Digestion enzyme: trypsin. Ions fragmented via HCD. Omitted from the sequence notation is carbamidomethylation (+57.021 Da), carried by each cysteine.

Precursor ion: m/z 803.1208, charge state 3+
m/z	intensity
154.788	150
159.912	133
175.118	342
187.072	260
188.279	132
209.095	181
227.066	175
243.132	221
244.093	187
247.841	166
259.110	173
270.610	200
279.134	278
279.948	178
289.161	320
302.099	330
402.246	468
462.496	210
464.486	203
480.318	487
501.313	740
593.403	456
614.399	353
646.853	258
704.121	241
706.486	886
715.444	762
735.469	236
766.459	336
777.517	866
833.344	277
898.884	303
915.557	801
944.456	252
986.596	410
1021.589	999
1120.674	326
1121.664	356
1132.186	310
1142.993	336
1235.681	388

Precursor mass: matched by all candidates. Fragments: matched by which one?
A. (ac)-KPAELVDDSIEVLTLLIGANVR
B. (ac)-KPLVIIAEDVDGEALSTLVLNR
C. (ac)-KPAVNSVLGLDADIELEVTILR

B
Matched b and y ions: 1 for A, 16 for B and 2 for C.

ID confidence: 99%
Fragment annotation: [(175.118, "y1"), (187.072, "internal GE"), (289.161, "y2"), (302.099, "internal DGE"), (402.246, "y3"), (480.318, "b4"), (501.313, "y4"), (593.403, "b5"), (614.399, "y5"), (646.853, "b12(2+)"), (706.486, "b6"), (715.444, "y6"), (777.517, "b7"), (915.557, "y8"), (986.596, "y9"), (1021.589, "b9"), (1120.674, "b10"), (1235.681, "b11")]